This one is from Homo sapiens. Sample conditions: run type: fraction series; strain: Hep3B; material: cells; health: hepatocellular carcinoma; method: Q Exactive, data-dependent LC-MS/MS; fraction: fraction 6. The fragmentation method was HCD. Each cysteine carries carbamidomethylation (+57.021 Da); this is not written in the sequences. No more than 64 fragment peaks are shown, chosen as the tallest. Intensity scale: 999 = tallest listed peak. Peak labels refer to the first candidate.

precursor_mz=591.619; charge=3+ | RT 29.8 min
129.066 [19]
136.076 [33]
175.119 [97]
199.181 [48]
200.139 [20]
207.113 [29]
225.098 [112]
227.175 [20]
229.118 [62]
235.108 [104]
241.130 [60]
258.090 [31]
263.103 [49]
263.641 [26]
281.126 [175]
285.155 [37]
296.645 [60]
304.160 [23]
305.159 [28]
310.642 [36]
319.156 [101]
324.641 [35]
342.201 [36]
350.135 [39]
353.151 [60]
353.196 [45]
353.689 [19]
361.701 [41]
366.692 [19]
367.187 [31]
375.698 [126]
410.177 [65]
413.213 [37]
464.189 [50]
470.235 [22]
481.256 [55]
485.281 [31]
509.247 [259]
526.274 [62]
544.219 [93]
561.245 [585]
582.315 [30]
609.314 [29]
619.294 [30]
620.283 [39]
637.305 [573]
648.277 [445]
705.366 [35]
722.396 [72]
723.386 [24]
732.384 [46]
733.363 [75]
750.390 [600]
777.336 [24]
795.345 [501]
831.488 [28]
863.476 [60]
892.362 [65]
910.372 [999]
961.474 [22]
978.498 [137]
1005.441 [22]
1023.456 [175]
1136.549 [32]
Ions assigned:
- 175.119: y1
- 304.160: y2
- 464.189: y3
- 561.245: y4
- 281.126: y4^2+
- 648.277: y5
- 324.641: y5^2+
- 795.345: y6
- 910.372: y7
- 1023.456: y8
- 1136.549: y9
- 225.098: b2
- 410.177: b4
- 509.247: b5
- 637.305: b6
- 319.156: b6^2+
- 750.390: b7
- 375.698: b7^2+
- 863.476: b8
- 978.498: b9
- 544.219: y4-NH3
- 777.336: y6-H2O
- 892.362: y7-H2O
- 1005.441: y8-H2O
- 619.294: b6-H2O
- 620.283: b6-NH3
- 310.642: b6-NH3^2+
- 732.384: b7-H2O
- 733.363: b7-NH3
- 366.692: b7-H2O^2+
- 367.187: b7-NH3^2+
- 961.474: b9-NH3
- 609.314: a6
- 722.396: a7
- 199.181: internal LI-CO
- 207.113: internal FS-CO
- 227.175: internal LI
- 229.118: internal ID
- 235.108: internal FS
- 258.090: internal PC
- 263.103: internal DF
- 285.155: internal QGV
- 342.201: internal LID
- 350.135: internal DFS
- 413.213: internal QGVQ
Best match: SHQGVQLIDFSPCER
Conf.: confident, 99%
Competing matches: none
Modifications: only the fixed ones; Chemical formula: C75H117N23O25S; Share of listed intensity explained: 90%; Protein's organism: Homo sapiens; Residues the ladder does not order: S1-H2, Q3-G4